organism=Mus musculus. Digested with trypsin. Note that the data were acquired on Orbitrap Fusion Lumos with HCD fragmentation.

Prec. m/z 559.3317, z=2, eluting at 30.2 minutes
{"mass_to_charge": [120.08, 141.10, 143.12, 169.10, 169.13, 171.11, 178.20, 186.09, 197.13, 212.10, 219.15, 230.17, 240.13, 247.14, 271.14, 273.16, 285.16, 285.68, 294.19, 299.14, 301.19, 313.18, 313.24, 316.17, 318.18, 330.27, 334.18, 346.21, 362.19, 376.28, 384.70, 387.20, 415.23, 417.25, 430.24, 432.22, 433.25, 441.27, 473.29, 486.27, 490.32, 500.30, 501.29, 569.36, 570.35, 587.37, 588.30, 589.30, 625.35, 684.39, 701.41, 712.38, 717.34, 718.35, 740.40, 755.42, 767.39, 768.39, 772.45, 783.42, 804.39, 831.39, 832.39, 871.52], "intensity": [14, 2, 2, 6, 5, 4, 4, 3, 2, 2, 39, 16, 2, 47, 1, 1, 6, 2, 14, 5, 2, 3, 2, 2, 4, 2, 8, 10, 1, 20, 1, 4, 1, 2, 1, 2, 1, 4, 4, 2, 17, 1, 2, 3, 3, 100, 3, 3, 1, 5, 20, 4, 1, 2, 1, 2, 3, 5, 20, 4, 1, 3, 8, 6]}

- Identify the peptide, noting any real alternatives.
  {"VFVANPNK(+229.16)": 0.99}

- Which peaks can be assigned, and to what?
  376.28: y1
490.32: y2
587.37: y3
701.41: y4
772.45: y5
871.52: y6
247.14: b2
346.21: b3
417.25: b4
473.29: y2-NH3
569.36: y3-H2O
570.35: y3-NH3
684.39: y4-NH3
755.42: y5-NH3
501.29: y7-NH3^2
219.15: a2
143.12: int VA-CO
171.11: int VA
186.09: int AN
212.10: int NP
285.16: int VAN
318.18: int FVA
432.22: int FVAN
120.08: Imm-F
230.17: tag ion

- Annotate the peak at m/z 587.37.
  The annotation at m/z 587.37 is y3, which stands for the last 3 residues (PNK), charge 1+.

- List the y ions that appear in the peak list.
  y1, y2, y3, y4, y5 and y6.

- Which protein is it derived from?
  Calcium-binding protein 39 (Cab39, Q06138), residues 280 to 287.